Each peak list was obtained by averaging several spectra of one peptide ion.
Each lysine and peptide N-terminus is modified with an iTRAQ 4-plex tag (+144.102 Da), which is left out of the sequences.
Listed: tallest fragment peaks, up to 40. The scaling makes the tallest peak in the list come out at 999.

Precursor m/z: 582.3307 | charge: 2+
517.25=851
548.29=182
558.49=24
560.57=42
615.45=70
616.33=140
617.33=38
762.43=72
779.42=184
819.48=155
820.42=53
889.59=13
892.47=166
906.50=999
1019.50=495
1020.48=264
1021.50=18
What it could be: {"ISGDVYIPR": "99%"}
Matched intensity: 75%
Stretches of unproven order: P8-R9
Assignments:
m/z 548.29: y4
m/z 762.43: y6
m/z 819.48: y7
m/z 906.50: y8
m/z 517.25: b4
m/z 616.33: b5
m/z 779.42: b6
m/z 892.47: b7
m/z 617.33: b5 isotope
m/z 820.42: y7 isotope

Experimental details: The biological source of the sample is Arabidopsis thaliana. The fragments were produced by CID. Fragment m/z values are accurate only to about 0.5.